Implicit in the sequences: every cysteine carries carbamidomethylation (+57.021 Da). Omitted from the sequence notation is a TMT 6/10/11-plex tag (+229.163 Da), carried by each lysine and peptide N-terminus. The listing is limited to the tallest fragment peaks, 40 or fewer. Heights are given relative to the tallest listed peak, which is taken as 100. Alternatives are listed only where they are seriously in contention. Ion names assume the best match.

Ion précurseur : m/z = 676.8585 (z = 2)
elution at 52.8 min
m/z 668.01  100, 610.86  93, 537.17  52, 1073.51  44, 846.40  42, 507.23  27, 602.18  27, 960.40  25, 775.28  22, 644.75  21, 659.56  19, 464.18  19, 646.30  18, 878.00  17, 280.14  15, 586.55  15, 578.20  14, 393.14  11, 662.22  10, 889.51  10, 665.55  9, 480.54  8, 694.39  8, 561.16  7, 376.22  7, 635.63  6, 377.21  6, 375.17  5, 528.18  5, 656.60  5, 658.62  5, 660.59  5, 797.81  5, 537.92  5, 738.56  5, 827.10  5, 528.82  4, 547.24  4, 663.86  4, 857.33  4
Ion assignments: {"y2": 280.14, "y3": 393.14, "y4": 507.23, "y5": 578.20, "y8": 889.51, "b2": 464.18, "b6": 846.40, "b7": 960.40, "b8": 1073.51, "y3-H2O": 375.17, "y3-NH3": 376.22, "y6-NH3": 662.22, "a4": 646.30, "b5 or y7-NH3": 775.28, "precursor-H2O++": 668.01}
Best match: FSPLTANLM(ox)N [confident]
PTMs: oxidation on M9
Chemical formula: C57[13C]4H98N13[15N]O18S
Error: +1.2 ppm
Specificity: one end was not made by the enzyme
Residues whose order the peaks leave open: F1-S2, P3-T5, M9-N10

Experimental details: Species: Mus musculus. Experimental condition: material: liver; strain: Collaborative Cross inbred strains (mixed); mixed: 10 Collaborative Cross mice of both sexes plus pooled reference channel. The digest was prepared with trypsin. The instrument was Orbitrap Fusion Lumos, and the fragmentation method was CID. Expect fragment mass errors of up to 0.5 m/z.